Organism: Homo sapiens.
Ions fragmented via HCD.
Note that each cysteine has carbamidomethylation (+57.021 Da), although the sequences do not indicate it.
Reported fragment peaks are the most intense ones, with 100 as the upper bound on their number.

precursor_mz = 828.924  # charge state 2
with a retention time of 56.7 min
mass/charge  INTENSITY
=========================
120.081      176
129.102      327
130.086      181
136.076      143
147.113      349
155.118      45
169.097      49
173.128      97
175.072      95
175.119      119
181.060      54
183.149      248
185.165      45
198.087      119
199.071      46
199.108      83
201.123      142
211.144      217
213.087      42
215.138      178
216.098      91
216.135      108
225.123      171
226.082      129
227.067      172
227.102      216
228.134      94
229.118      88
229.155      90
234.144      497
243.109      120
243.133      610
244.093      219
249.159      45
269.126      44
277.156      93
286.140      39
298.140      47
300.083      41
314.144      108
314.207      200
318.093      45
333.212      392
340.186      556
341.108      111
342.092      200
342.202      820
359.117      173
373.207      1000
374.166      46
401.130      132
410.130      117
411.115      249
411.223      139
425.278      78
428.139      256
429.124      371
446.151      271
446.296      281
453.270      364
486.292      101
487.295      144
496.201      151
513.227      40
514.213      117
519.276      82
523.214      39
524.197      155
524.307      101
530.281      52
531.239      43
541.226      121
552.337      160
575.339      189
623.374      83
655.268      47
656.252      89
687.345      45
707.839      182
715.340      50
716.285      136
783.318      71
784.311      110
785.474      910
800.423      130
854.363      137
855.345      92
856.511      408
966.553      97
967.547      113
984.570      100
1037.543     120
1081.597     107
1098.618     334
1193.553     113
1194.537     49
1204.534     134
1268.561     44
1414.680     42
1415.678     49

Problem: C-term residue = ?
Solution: The residue is lysine (K).

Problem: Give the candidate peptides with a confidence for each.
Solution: QDDSINQAPLEIVSK (very high, 99%)

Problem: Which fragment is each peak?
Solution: y1-H2O at 129.102 | y1-NH3 at 130.086 | y1 at 147.113 | AP internal at 169.097 | SI-CO internal at 173.128 | PL-CO internal at 183.149 | SI internal at 201.123 | PL internal at 211.144 | LE-CO internal at 215.138 | a2 at 216.098 | y2-H2O at 216.135 | LE-H2O internal at 225.123 | b2-H2O at 226.082 | b2-NH3 at 227.067 | IN internal at 228.134 | y2 at 234.144 | NQ internal at 243.109 | LE internal at 243.133 | b2 at 244.093 | DDS-H2O internal at 300.083 | NQA internal at 314.144 | DDS internal at 318.093 | y3 at 333.212 | PLE internal at 340.186 | b3-H2O at 341.108 | b3-NH3 at 342.092 | EIV internal at 342.202 | b3 at 359.117 | APLE internal at 411.223 | b4-H2O at 428.139 | b4-NH3 at 429.124 | b4 at 446.151 | y4 at 446.296 | PLEI internal at 453.270 | b5-H2O at 541.226 | PLEIV internal at 552.337 | y5 at 575.339 | b6-H2O at 655.268 | b6-NH3 at 656.252 | b7-H2O at 783.318 | b7-NH3 at 784.311 | y7 at 785.474 | b8-H2O at 854.363 | b8-NH3 at 855.345 | y8 at 856.511 | y9-H2O at 966.553 | y9-NH3 at 967.547 | y9 at 984.570 | y10 at 1098.618

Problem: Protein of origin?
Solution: C-Maf-inducing protein (CMIP, Q8IY22), residues 195 to 209.

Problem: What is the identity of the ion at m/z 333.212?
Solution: The ion at m/z 333.212 is y3, corresponding to the last 3 residues (VSK), charge 1+.

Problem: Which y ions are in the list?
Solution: y1, y2, y3, y4, y5, y7, y8, y9 and y10.

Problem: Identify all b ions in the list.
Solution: b2, b3 and b4.